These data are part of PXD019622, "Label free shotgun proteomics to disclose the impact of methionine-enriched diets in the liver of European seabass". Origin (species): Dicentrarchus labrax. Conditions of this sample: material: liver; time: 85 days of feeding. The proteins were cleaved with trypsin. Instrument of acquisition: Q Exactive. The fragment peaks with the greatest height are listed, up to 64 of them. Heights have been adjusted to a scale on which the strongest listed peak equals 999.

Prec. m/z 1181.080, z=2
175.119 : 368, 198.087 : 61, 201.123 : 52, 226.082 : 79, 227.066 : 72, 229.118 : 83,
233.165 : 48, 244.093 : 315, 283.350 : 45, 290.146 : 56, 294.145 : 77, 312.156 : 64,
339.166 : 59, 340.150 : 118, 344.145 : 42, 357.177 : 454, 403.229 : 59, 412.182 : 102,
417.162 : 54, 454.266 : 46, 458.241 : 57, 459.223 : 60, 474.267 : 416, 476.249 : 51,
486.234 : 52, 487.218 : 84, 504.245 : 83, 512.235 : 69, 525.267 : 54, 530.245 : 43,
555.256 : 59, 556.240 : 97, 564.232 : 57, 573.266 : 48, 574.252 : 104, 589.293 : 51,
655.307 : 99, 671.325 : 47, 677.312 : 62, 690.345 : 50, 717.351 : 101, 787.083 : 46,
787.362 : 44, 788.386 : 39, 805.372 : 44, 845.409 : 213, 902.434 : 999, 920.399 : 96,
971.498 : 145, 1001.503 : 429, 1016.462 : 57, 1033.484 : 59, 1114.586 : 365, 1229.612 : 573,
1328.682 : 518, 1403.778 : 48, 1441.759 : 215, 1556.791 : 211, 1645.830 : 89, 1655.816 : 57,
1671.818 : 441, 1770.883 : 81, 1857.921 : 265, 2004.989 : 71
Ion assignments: 175.119 -> y1, 290.146 -> y2, 403.229 -> y3, 474.267 -> y4, 589.293 -> y5, 717.351 -> y6, 788.386 -> y7, 845.409 -> y8, 902.434 -> y9, 1001.503 -> y10, 1114.586 -> y11, 1229.612 -> y12, 1328.682 -> y13, 1441.759 -> y14, 1556.791 -> y15, 1671.818 -> y16, 1770.883 -> y17, 1857.921 -> y18, 2004.989 -> y19, 244.093 -> b2, 357.177 -> b3, 504.245 -> b4, 690.345 -> b6, 805.372 -> b7, 920.399 -> b8, 1033.484 -> b9, 226.082 -> b2-H2O, 227.066 -> b2-NH3, 339.166 -> b3-H2O, 340.150 -> b3-NH3, 486.234 -> b4-H2O, 487.218 -> b4-NH3, 573.266 -> b5-H2O, 574.252 -> b5-NH3, 787.362 -> b7-H2O, 1016.462 -> b9-NH3, 476.249 -> a4, 201.123 -> internal-DL-CO, 229.118 -> internal-DL, 344.145 -> internal-DDI, 417.162 -> internal-SVDD
Proposed sequence: QDLFSVDDIVDLVGGAQDALDR
Reliability: almost certain
Next best: none in contention
Mods: none; Explained intensity: 83%; Cleavages seen: 20 of 21; Protein's organism: Dicentrarchus labrax; Neutral mass: 2360.145 Da